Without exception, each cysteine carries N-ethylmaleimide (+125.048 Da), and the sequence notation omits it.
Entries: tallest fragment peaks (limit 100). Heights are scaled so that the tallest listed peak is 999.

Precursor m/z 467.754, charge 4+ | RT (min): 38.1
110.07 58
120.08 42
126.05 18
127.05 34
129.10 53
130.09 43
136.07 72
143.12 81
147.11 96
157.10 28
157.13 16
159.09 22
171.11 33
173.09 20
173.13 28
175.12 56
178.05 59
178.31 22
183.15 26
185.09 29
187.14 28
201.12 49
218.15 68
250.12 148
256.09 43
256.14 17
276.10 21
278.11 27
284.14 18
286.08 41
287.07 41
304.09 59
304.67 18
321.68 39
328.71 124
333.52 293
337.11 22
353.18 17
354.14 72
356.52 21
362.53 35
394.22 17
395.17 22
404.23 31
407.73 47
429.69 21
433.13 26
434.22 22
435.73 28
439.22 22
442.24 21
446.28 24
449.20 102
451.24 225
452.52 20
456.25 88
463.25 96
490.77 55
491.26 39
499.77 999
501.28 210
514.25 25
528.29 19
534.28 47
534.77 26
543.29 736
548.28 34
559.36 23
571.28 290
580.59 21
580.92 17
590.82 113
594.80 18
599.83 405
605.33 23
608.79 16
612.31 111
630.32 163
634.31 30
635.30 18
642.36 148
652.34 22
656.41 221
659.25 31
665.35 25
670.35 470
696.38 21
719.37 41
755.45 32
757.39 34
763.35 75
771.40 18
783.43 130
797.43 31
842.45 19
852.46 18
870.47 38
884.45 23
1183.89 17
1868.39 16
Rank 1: ERDLGVLSPSTTRPPSR (secure)
Theoretical neutral mass: 1866.9912 Da | Intensity explained: 62% | Bond coverage: 9 of 16
Fragment annotation: [(175.12, "y1"), (456.25, "y4"), (407.73, "y7++"), (451.24, "y8++"), (499.77, "y9++"), (333.52, "y9+++"), (543.29, "y10++"), (362.53, "y10+++"), (599.83, "y11++"), (528.29, "y15+++"), (571.28, "b5"), (670.35, "b6"), (783.43, "b7"), (870.47, "b8"), (435.73, "b8++"), (696.38, "y6-NH3"), (797.43, "y7-NH3"), (884.45, "y8-NH3"), (442.24, "y8-H2O++"), (490.77, "y9-H2O++"), (491.26, "y9-NH3++"), (534.28, "y10-H2O++"), (590.82, "y11-H2O++"), (652.34, "b6-H2O"), (852.46, "b8-H2O"), (642.36, "a6"), (463.25, "parent-H2O++++"), (129.10, "int GV-CO"), (143.12, "int LG-CO"), (157.10, "int GV"), (171.11, "int LG"), (173.13, "int LS-CO"), (185.09, "int SP"), (201.12, "int LS")]

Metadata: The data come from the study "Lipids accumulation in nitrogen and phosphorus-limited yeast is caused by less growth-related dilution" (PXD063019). Species in the dataset: Yarrowia lipolytica and Rhodotorula toruloides. Experimental condition: strain: IFO0880; material: cells; method: label-free data-dependent acquisition, Orbitrap Fusion Lumos. Proteolysis was carried out with trypsin. Fragmentation was carried out by HCD.